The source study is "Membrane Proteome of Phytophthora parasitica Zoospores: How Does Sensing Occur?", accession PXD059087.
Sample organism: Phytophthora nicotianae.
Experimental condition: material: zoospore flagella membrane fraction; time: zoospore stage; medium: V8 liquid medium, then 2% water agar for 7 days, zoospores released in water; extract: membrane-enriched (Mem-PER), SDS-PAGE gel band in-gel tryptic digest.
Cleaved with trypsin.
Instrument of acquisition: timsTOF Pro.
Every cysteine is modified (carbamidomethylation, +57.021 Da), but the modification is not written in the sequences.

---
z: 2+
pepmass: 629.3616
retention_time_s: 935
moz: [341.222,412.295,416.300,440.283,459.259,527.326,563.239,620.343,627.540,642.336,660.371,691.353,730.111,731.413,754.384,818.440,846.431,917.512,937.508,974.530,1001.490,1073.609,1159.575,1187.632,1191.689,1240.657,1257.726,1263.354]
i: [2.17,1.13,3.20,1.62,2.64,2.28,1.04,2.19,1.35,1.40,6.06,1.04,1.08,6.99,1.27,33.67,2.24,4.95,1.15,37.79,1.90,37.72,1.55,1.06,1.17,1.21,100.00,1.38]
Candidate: AIVGVSAEDIRK
Reliability: 0.99
Modifications: none | Formula: C54H96N16O18 | Error: -0.2 ppm | Matched intensity: 92% | Neutral mass: 1256.709 Da | Residues the ladder does not order: A1-I2, E8-D9, I10-K12
Assigned peaks: 341.222 -> b4; 412.295 -> a5; 416.300 -> y3; 440.283 -> b5; 459.259 -> y8^2; 527.326 -> b6; 660.371 -> y5; 731.413 -> y6; 818.440 -> y7; 917.512 -> y8; 937.508 -> b10-18; 974.530 -> y9; 1073.609 -> y10; 1257.726 -> precursor